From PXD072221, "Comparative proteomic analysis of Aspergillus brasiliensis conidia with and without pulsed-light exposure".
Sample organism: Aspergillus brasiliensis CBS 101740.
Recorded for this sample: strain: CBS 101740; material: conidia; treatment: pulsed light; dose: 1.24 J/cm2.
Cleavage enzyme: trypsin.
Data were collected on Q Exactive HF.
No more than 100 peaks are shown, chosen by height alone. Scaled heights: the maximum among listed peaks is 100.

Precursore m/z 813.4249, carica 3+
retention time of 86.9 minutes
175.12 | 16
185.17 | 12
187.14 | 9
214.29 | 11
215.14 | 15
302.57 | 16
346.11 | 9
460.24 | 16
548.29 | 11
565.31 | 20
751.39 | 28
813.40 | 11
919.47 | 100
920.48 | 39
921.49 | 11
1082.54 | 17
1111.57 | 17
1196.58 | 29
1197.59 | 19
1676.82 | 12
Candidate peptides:
1. LAAC(+57.02)LLDSLATLNYPAWGYGLR [very likely, 90%]
Modifications: carbamidomethylation on C4 | Matched intensity: 78% | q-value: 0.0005 | Organism: Aspergillus brasiliensis | Measured neutral mass: 2437.253 Da | Order taken from the database: L1-L12, P15-A16, G18-L21
Ions assigned: 175.12 [y1], 187.14 [int. TL-28], 215.14 [int. TL], 460.24 [y8(2+)], 565.31 [y5], 751.39 [y6], 919.47 [y8], 920.48 [y8 isotope], 1082.54 [y9], 1111.57 [b11-18], 1196.58 [y10], 1197.59 [y10 isotope]